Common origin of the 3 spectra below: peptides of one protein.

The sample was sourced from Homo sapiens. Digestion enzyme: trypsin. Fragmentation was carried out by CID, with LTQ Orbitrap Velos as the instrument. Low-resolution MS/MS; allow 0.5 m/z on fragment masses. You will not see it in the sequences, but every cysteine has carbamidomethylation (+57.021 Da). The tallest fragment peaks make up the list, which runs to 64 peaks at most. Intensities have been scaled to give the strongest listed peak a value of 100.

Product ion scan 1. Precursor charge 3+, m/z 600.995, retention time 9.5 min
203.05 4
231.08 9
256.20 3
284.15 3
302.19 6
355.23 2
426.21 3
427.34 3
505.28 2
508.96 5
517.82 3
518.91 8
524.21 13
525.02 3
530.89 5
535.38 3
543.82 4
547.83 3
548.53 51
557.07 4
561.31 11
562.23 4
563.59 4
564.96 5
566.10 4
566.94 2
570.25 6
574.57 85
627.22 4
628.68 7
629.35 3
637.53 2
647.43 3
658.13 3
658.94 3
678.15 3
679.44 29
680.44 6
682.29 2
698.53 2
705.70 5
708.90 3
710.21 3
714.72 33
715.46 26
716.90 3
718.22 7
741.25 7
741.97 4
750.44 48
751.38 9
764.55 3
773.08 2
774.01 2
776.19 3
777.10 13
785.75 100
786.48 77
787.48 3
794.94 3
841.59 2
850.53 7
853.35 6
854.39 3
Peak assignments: y2 +TK[+8.0142] at 256.20, y8 at 853.35, y13++ at 714.72, y14++ +A at 750.44, y15++ +A at 785.75, b2 +TE at 231.08, b3 +A at 302.19, y15-H2O++ at 777.10, a2 at 203.05, y12++ or b13-H2O++ at 679.44, y8 isotope at 854.39
ID: TEAAATTR[+10.0083]K[+8.0142]PESNAVTK[+8.0142]
Chance of being right: 0.99

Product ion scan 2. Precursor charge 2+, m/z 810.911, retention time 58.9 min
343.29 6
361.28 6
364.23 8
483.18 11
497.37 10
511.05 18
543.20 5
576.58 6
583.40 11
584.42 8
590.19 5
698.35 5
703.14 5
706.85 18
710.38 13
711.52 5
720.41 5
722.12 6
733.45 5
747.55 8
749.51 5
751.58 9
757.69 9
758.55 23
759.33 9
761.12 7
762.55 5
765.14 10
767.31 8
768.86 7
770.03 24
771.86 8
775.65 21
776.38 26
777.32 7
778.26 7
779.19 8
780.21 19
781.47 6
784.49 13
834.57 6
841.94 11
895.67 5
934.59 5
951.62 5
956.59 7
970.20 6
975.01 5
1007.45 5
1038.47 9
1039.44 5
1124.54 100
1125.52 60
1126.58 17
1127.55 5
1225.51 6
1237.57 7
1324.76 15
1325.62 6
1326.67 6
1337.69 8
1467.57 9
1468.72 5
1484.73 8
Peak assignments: y5 at 583.40, y6 +D at 698.35, y8 +EE at 956.59, y10 +PA at 1124.54, y11 +L at 1237.57, y12 +S at 1324.76, y13 +C at 1484.73, b4 at 497.37, b9 at 1038.47, b12 +SVL at 1337.69, b7-H2O at 776.38, b9 isotope at 1039.44, y12 isotope at 1325.62
ID: K[+8.0142]CSLPAEEDSVLEK[+8.0142]
Chance of being right: 0.99

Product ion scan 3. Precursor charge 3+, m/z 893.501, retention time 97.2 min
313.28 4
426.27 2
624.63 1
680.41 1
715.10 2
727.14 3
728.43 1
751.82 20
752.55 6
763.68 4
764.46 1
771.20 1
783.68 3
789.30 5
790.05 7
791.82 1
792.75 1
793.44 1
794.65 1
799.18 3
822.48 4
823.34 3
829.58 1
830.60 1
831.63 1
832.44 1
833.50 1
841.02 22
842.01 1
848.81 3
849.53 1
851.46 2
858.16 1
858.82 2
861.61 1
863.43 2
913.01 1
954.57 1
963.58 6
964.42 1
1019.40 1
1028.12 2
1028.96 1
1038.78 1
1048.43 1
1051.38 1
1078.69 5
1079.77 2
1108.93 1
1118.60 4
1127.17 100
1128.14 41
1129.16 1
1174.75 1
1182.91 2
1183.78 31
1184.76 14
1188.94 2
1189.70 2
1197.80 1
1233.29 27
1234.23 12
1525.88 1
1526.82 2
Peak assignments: y13++ at 763.68, y14++ +A at 799.18, y15++ +V at 848.81, y17++ +TE at 963.58, y19++ +TE at 1078.69, y20++ +P at 1127.17, y20+++ at 751.82, y21++ +L at 1183.78, y22++ +V at 1233.29, y22+++ at 822.48, b3 +NVV at 313.28, y14-H2O++ at 790.05
ID: NVVLPTETEVAPAK[+8.0142]DVTLLK[+8.0142]ETER[+10.0083]
Chance of being right: 0.99

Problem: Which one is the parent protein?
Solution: Microtubule-associated protein 4 (MAP4, P27816).

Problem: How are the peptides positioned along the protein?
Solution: NVVLPTETEVAPAKDVTLLKETER (333-356), KCSLPAEEDSVLEK (634-647), TEAAATTRKPESNAVTK (960-976).

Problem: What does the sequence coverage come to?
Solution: 55 out of 1152 residues (5%).